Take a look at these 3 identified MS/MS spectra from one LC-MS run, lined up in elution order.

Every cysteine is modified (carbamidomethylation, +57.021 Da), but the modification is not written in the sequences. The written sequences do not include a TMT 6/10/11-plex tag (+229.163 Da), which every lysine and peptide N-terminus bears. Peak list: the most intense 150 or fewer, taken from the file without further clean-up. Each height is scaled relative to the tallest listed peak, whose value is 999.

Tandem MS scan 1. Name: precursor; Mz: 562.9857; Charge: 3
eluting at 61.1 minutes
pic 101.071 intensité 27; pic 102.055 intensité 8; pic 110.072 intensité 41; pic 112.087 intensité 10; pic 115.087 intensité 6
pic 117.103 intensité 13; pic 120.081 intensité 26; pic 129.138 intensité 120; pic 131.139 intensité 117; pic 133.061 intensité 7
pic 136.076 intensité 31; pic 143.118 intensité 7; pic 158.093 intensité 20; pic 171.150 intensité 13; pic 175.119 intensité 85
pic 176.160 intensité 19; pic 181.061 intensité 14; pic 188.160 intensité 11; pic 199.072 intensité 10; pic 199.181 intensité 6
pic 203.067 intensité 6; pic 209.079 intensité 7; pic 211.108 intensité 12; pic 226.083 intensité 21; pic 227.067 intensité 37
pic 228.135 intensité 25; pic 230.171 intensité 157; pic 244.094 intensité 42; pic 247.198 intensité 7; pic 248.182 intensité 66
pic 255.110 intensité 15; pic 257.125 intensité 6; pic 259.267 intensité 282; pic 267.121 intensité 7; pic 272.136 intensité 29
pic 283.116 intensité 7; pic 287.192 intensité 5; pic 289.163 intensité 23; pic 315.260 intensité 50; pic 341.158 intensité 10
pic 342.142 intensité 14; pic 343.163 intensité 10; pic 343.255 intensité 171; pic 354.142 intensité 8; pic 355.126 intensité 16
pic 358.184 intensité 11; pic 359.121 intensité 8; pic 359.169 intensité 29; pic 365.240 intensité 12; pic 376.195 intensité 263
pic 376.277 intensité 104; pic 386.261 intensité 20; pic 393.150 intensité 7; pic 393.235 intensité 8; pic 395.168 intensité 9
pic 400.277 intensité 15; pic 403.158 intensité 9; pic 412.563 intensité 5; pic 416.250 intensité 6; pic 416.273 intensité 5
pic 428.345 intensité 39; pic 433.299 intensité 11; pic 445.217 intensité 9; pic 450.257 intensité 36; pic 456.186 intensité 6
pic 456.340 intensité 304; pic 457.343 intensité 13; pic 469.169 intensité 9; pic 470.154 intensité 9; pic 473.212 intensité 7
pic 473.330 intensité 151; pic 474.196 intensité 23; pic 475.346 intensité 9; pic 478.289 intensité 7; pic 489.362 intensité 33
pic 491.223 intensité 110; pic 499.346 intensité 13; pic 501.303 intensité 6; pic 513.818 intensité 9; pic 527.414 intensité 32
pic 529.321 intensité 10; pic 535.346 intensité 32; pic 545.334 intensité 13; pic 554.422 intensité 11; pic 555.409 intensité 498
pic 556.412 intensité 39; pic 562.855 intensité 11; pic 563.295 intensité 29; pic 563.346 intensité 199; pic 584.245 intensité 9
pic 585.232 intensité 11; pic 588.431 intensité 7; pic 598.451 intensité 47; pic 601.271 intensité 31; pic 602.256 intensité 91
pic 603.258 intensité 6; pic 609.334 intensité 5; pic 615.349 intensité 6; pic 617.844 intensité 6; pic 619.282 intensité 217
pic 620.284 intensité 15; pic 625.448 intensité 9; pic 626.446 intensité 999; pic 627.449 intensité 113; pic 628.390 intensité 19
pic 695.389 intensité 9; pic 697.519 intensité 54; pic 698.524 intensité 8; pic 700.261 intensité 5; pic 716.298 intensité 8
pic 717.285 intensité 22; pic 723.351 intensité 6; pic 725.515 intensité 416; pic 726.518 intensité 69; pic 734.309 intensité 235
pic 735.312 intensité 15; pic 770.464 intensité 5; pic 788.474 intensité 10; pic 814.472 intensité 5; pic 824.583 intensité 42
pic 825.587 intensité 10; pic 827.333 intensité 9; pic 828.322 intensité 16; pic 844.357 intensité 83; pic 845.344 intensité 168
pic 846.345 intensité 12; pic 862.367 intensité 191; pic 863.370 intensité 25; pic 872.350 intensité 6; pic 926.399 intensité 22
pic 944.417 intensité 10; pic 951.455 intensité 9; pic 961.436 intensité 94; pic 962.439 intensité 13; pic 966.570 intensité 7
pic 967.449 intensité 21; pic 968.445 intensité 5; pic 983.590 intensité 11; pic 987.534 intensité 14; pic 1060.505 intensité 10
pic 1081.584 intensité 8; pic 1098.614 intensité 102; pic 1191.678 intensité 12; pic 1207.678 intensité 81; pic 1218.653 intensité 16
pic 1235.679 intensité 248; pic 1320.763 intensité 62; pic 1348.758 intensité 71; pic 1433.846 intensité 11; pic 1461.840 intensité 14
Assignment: LIVAVVQDQDSNR selected as M+1, 99%
Chemical formula: C69[13C]4H125N20[15N]O24
Explained intensity: 69%
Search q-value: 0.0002
Measured neutral mass: 1685.935 Da (M+1 peak)
Assignments: Q immonium 101.071, R-NH3 immonium 112.087, reporter ion 129.138, reporter ion 131.139, y1-NH3 158.093, y1 175.119, internal DS 203.067, internal VQ 228.135, cleaved tag 230.171, internal QD 244.094, y2-NH3 272.136, y2 289.163, a1 315.260, internal VQD 343.163, b1 343.255, y3-H2O 358.184, internal DQD 359.121, y3-NH3 359.169, y3 376.195, a2 428.345, b2 456.340, b2 13C 457.343, y4-H2O 473.212, y4-NH3 474.196, y4 491.223, a3 527.414, b3 555.409, b3 13C 556.412, a4 598.451, y5-H2O 601.271, y5-NH3 602.256, y5-NH3 13C 603.258, y5 619.282, y5 13C 620.284, b4 626.446, b4 13C 627.449, a5 697.519, a5 13C 698.524, y6-H2O 716.298, y6-NH3 717.285, b5 725.515, b5 13C 726.518, y6 734.309, y6 13C 735.312, b6 824.583, b6 13C 825.587, y7-H2O 844.357, y7-NH3 845.344, y7-NH3 13C 846.345, y7 862.367, y7 13C 863.370, y8-NH3 944.417, y8 961.436, y8 13C 962.439, y9 1060.505

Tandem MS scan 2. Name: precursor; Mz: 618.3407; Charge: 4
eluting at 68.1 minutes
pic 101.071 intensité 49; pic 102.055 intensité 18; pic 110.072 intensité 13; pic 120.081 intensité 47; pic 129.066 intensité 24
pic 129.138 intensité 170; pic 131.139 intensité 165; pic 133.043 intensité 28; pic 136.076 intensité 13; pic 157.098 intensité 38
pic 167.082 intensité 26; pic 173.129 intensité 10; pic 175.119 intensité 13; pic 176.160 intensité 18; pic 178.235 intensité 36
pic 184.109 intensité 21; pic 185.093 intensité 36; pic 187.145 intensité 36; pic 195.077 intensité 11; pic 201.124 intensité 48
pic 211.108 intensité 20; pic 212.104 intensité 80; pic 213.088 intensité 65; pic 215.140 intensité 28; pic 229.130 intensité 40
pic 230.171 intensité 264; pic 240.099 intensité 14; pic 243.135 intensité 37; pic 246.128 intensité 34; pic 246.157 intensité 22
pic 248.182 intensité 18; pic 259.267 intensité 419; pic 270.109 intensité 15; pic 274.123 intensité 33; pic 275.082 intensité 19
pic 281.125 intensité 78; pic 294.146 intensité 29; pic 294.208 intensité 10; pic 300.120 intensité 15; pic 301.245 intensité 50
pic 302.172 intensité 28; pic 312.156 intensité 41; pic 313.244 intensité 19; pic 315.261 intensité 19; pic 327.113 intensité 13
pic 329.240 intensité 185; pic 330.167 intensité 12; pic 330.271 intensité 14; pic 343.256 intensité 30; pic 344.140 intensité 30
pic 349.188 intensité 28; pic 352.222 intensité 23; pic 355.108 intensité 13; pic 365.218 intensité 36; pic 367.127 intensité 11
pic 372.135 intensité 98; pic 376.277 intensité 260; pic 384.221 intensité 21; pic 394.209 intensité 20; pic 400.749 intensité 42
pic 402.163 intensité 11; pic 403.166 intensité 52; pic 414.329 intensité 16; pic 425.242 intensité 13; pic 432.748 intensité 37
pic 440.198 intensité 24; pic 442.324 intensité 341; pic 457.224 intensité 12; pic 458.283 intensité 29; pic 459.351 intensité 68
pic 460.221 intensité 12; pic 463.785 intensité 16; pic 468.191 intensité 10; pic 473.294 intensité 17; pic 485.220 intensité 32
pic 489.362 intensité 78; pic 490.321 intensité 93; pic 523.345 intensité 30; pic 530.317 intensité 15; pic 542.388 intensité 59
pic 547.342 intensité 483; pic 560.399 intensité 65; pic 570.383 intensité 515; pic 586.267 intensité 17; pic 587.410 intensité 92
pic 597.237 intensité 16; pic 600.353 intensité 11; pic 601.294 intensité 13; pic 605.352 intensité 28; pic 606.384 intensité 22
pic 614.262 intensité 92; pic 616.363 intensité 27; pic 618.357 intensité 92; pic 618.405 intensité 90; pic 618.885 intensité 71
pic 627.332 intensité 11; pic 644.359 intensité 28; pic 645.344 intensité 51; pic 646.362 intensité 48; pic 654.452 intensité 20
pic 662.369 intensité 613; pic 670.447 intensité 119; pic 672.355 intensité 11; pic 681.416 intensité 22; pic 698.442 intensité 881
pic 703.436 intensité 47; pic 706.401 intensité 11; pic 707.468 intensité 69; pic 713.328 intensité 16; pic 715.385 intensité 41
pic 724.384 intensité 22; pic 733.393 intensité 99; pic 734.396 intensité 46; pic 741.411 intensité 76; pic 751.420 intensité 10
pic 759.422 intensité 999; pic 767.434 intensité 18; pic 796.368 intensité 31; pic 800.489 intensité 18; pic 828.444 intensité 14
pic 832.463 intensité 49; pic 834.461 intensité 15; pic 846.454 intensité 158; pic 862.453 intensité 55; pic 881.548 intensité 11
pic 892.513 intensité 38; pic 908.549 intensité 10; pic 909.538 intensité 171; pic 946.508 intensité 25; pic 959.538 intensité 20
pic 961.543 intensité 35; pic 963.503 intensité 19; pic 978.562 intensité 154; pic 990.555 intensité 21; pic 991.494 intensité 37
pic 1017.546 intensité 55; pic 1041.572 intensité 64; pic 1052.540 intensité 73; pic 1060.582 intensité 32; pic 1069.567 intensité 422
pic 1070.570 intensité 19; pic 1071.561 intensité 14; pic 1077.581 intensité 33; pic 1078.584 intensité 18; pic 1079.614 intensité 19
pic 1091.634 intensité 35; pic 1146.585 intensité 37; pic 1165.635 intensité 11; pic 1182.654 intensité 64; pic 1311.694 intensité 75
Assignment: VLQQPNCLEVTISPN(deam)GNK, 99%
Chemical formula: C101[13C]8H182N26[15N]2O34S
Explained intensity: 70%
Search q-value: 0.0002
Measured neutral mass: 2469.334 Da
Assignments: Q immonium 101.071, E immonium 102.055, reporter ion 129.138, reporter ion 131.139, C(cam) immonium 133.043, internal SP-CO 157.098, internal SP-H2O 167.082, internal VT-CO 173.129, internal PN-CO 184.109, internal SP 185.093, internal TI-CO 187.145, internal VT 201.124, internal PN 212.104, internal PN(deam) 213.088, internal TI 215.140, cleaved tag 230.171, internal LE 243.135, internal CL-CO 246.128, internal PN(deam)G 270.109, internal CL 274.123, internal NC 275.082, internal SPN(deam) 300.120, a1 301.245, internal TIS 302.172, internal EVT-H2O 312.156, b1 329.240, internal EVT 330.167, internal PNC 372.135, y1 376.277, internal CLE 403.166, a2 414.329, b2 442.324, y2-NH3 473.294, internal PNCL 485.220, y2 490.321, y3-NH3 530.317, a3 542.388, y3 547.342, b3 570.383, internal PNCLE 614.262, y4-H2O 644.359, y4-NH3 645.344, y4 662.369, a4 670.447, b4-NH3 681.416, b4 698.442, internal PNCLEV 713.328, y5 759.422, y6-H2O 828.444, y6 846.454, a6 881.548, b6-NH3 892.513, b6 909.538, y7 959.538, a7 1041.572, b7-NH3 1052.540, y8 1060.582, b7 1069.567, b7 13C 1070.570, b8-NH3 1165.635, b8 1182.654, b9 1311.694

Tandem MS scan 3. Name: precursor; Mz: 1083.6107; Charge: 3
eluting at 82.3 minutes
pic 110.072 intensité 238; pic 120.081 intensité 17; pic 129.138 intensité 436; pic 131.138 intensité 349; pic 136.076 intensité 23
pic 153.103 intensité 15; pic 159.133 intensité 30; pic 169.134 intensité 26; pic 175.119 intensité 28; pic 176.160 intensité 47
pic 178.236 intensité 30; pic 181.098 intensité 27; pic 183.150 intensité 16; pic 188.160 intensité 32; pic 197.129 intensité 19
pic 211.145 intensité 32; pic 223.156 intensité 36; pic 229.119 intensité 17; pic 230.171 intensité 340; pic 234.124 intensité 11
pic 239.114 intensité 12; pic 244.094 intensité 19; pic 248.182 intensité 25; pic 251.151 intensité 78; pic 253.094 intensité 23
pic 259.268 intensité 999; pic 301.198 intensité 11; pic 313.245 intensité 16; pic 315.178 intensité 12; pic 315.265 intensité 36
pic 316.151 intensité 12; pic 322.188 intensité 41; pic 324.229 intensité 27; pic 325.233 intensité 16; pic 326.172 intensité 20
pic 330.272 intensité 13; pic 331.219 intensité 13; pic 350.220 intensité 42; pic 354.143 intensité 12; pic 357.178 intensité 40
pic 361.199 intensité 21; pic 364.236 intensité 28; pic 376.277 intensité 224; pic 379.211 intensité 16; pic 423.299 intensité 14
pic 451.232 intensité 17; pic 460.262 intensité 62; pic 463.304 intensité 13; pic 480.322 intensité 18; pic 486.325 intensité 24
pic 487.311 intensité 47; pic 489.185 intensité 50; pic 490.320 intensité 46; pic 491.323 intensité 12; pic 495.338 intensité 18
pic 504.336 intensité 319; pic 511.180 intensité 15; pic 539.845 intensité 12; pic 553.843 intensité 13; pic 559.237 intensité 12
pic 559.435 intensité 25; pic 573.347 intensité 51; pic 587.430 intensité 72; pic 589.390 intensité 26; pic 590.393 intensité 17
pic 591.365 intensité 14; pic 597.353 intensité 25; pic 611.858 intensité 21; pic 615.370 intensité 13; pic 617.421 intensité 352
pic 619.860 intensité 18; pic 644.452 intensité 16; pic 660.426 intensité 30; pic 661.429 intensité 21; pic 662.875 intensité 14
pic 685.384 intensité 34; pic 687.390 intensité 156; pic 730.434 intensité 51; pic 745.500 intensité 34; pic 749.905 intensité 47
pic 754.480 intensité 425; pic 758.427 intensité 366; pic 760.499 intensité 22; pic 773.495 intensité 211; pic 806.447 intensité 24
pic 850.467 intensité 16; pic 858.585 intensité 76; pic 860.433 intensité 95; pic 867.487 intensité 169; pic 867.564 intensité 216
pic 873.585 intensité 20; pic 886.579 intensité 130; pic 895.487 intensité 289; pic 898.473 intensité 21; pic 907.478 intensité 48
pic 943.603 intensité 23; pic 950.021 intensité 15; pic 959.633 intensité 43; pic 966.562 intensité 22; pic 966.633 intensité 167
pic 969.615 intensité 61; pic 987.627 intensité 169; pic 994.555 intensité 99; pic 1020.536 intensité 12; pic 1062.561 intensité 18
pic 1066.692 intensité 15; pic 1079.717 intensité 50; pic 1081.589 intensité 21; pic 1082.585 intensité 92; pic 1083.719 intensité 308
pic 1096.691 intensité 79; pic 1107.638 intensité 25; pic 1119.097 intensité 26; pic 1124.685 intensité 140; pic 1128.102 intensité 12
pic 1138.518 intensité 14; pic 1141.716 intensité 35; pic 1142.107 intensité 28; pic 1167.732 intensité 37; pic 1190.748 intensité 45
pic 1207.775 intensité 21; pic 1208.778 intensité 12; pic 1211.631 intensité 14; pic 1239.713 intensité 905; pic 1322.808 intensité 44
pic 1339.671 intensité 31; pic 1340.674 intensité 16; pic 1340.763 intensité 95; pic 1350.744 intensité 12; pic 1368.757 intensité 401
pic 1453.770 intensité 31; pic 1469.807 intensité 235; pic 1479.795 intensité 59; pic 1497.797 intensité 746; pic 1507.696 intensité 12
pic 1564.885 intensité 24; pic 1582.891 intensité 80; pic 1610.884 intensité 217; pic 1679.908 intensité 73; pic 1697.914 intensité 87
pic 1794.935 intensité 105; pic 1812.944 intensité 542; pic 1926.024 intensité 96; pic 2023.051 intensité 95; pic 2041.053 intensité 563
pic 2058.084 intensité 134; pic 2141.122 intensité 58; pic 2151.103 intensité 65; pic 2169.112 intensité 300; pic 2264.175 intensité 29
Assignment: KGELTHDEEISDLDQIVLHLQK selected as M+1, 99%
Chemical formula: C135[13C]12H242N33[15N]3O45
Explained intensity: 68%
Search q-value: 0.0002
Measured neutral mass: 3247.810 Da (M+1 peak)
Assignments: H immonium 110.072, reporter ion 129.138, reporter ion 131.138, internal LH-CO 223.156, internal DL 229.119, cleaved tag 230.171, internal TH 239.114, internal DQ 244.094, internal LH 251.151, internal HD 253.094, internal ISD 316.151, internal VLH 350.220, internal THD 354.143, internal LDQ 357.178, internal LHL 364.236, y1 376.277, internal HLQ 379.211, internal IVLH 463.304, y2-H2O 486.325, y2-NH3 487.311, y2 504.336, internal HDEE 511.180, b6-H2O^2+ 553.843, a1 559.435, b1 587.430, y3 617.421, b2 644.452, a3 745.500, y4 754.480, b3 773.495, a4 858.585, y5 867.564, b4 886.579, a5 959.633, y6 966.633, b5-H2O 969.615, b5 987.627, y7 1079.717, a6 1096.691, b6 1124.685, y8-NH3 1190.748, y8 1207.775, y8 13C 1208.778, b7 1239.713, y9 1322.808, a8 1340.763, b8-H2O 1350.744, b8 1368.757, a9 1469.807, b9-H2O 1479.795, b9 1497.797, a10 1582.891, b10 1610.884, b11-H2O 1679.908, b11 1697.914, b12-H2O 1794.935, b12 1812.944, b13 1926.024, b14-H2O 2023.051, b14 2041.053, a15 2141.122, b15-H2O 2151.103, b15 2169.112, b16-H2O 2264.175

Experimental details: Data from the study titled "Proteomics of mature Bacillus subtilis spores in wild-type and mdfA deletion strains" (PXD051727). The sample was obtained from Bacillus subtilis PY79. Recorded for this sample: strain: PY79; material: mature spores; extract: high pH reversed-phase peptide fraction; fraction: 4. Protein cleavage by trypsin. Tandem mass spectra were obtained on Orbitrap Fusion.